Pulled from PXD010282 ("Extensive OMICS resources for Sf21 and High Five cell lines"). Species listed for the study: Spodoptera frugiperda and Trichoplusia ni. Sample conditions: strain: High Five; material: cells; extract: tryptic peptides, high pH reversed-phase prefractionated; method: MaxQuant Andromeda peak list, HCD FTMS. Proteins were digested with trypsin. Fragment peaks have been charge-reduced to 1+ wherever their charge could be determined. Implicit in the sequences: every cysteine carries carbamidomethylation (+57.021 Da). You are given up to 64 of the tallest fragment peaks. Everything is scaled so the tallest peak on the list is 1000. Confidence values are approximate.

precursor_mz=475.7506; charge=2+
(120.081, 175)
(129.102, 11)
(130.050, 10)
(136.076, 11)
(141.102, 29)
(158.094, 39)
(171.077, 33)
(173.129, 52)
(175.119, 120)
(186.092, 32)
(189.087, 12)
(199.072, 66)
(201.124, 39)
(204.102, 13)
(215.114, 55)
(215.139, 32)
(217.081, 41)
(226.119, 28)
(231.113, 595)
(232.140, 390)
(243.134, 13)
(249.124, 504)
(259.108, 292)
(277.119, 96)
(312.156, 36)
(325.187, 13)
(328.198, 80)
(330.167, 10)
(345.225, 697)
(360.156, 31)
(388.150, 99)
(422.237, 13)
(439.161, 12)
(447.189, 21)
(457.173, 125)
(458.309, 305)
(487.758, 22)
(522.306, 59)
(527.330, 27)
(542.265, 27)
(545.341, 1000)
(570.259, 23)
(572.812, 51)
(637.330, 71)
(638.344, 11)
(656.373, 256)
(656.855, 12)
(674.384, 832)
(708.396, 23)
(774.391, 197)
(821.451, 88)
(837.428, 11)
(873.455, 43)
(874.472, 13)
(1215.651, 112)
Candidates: {"EFESILGR": 0.99}
Modified residues: none
Monoisotopic mass: 949.4869 Da
Share of listed intensity explained: 76%
Backbone bonds with an ion: 7 of 7
Interpreted peaks:
m/z 120.081: Imm-F
m/z 158.094: y1-NH3
m/z 173.129: internal-SI-CO
m/z 175.119: y1
m/z 189.087: internal-ES-CO
m/z 199.072: internal-ES-H2O
m/z 201.124: internal-SI
m/z 215.114: y2-NH3
m/z 217.081: internal-ES
m/z 232.140: y2
m/z 249.124: a2
m/z 259.108: b2-H2O
m/z 277.119: b2
m/z 312.156: internal-ESI-H2O
m/z 328.198: y3-NH3
m/z 330.167: internal-ESI
m/z 345.225: y3
m/z 388.150: b3-H2O
m/z 458.309: y4
m/z 527.330: y5-H2O
m/z 545.341: y5
m/z 656.373: y6-H2O
m/z 674.384: y6
m/z 821.451: y7